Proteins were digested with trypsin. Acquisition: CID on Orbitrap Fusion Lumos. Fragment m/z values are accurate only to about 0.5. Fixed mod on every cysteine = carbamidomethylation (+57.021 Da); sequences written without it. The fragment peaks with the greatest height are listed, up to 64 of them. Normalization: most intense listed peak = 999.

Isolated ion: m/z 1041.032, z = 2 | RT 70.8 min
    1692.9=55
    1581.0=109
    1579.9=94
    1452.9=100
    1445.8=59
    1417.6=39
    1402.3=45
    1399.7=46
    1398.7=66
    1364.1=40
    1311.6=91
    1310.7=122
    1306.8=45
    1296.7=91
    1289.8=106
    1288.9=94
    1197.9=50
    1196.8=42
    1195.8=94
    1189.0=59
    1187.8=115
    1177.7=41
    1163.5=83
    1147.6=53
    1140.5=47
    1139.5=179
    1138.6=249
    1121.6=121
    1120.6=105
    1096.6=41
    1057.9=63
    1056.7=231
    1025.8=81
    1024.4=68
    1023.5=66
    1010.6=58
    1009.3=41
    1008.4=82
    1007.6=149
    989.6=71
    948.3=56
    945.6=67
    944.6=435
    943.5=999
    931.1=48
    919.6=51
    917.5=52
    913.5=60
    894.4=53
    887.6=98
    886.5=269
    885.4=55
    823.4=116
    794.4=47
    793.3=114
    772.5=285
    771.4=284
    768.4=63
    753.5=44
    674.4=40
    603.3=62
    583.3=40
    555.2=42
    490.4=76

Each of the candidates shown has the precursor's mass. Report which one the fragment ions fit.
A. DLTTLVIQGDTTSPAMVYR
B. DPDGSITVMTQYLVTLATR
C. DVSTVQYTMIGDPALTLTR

C
Matched b and y ion counts: 5 for A, 2 for B and 17 for C.

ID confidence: 99%
Explained peaks:
490.4 → y(4)
603.3 → y(5)
674.4 → y(6)
753.5 → y(7)-H2O
771.4 → y(7)
793.3 → b(7)
794.4 → b(7) 13C
886.5 → y(8)
887.6 → y(8) 13C
894.4 → b(8)
943.5 → y(9)
944.6 → y(9) 13C
1007.6 → b(9)-H2O
1025.8 → b(9)
1056.7 → y(10)
1057.9 → y(10) 13C
1120.6 → b(10)-H2O
1121.6 → b(10)-NH3
1138.6 → b(10)
1139.5 → b(10) 13C
1177.7 → b(11)-H2O
1187.8 → y(11)
1195.8 → b(11)
1196.8 → b(11) 13C
1288.9 → y(12)
1310.7 → b(12)
1311.6 → b(12) 13C
1579.9 → y(14)
1581.0 → y(14) 13C
1692.9 → b(16)